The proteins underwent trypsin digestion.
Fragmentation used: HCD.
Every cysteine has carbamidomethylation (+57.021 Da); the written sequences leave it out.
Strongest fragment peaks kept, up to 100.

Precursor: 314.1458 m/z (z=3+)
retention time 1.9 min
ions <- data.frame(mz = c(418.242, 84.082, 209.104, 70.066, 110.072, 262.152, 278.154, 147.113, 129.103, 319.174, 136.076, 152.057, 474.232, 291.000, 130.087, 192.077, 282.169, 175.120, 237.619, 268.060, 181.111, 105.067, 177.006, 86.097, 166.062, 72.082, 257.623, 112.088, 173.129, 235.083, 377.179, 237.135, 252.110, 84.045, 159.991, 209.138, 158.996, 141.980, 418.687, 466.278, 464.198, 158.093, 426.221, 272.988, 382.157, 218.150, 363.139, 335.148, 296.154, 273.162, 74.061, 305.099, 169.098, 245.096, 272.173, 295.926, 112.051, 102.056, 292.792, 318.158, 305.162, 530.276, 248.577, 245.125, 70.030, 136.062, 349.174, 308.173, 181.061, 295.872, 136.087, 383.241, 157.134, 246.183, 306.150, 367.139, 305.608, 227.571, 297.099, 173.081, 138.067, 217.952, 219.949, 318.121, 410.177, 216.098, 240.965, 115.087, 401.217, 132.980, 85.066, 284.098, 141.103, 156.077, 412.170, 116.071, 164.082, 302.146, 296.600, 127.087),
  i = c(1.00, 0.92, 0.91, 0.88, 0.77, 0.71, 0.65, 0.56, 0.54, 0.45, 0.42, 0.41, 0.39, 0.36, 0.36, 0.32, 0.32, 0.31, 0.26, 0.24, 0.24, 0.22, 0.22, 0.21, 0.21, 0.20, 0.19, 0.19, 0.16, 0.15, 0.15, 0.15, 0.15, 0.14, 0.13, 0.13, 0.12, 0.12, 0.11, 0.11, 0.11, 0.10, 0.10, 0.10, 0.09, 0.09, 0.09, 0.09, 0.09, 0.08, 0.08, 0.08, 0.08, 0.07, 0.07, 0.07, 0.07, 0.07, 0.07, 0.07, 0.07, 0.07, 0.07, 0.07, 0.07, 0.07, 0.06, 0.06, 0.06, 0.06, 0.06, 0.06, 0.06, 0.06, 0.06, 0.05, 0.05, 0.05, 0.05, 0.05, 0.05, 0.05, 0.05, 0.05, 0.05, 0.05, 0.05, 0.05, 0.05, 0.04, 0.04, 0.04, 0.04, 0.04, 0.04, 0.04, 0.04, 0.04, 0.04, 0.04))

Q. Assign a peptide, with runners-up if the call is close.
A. {"SQNHPDSR": "99%"}

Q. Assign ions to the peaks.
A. y1 +R at 175.12, y2 +S at 262.15, y3 +D at 377.18, y4 +P at 474.23, y4^2+ at 237.62, y5^2+ +H at 306.15, b2 +SQ at 216.10, y1-NH3 at 158.09, y2-NH3 at 245.13, y7-NH3^2+ at 418.69, a3 at 302.15, Imm-P at 70.07, Imm-Q-NH3 at 84.05, Imm-H at 110.07, Imm-R-NH3 at 112.09

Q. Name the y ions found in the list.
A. y1, y2, y3, y4 and y5.

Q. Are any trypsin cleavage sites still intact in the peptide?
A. No, none.

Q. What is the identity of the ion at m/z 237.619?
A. You are looking at y4^2+ at m/z 237.619, which corresponds to the last 4 residues (PDSR), charge 2+.

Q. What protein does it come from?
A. DNA mismatch repair protein Msh6 (MSH6, P52701), residues 834 to 841.